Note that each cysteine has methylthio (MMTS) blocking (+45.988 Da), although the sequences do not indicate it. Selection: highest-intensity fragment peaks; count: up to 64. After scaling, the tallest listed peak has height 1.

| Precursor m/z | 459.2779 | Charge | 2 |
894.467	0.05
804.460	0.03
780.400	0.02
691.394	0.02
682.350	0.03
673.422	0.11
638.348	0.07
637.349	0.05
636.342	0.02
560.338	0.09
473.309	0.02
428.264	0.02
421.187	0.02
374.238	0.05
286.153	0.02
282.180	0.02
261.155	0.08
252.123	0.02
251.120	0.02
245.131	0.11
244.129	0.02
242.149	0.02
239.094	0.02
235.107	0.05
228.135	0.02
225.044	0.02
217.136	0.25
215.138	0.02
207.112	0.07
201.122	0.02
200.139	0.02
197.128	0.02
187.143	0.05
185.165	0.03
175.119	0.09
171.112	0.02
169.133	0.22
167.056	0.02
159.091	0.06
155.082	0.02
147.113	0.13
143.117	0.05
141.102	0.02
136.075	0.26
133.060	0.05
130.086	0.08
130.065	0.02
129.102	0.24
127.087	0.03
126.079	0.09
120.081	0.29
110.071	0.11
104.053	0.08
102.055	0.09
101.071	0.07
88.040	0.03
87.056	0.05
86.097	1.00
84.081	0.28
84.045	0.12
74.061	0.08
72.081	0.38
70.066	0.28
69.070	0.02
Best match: IMISVLNK
P(correct): 99%
Error: -0.4 ppm; Share of listed intensity explained: 53%; Protein: Glycerophosphocholine phosphodiesterase GDE1 (GDE1, Q02979); Stretches of unproven order: none
Matched peaks:
| m/z | ion |
|---|---|
| 72.081 | Imm-V |
| 84.081 | Imm-K-NH3 |
| 86.097 | Imm-L/I |
| 87.056 | Imm-N |
| 104.053 | Imm-M |
| 129.102 | y1-H2O |
| 130.086 | y1-NH3 |
| 147.113 | y1 |
| 200.139 | int(LN-CO) |
| 201.122 | int(IS) |
| 217.136 | a2 |
| 228.135 | int(LN) |
| 244.129 | y2-NH3 |
| 245.131 | b2 |
| 261.155 | y2 |
| 374.238 | y3 |
| 473.309 | y4 |
| 560.338 | y5 |
| 673.422 | y6 |
| 804.460 | y7 |

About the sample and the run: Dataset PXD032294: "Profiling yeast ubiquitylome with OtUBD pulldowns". Taxonomy: Saccharomyces cerevisiae. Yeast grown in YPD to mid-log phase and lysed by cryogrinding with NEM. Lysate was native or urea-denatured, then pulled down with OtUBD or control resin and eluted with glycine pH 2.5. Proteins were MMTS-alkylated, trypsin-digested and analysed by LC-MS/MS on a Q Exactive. Sample details: material: whole cell lysate, affinity pulldown eluate; medium: YPD; time: mid-exponential phase. Digest: trypsin. Mass spectrometer: Q Exactive.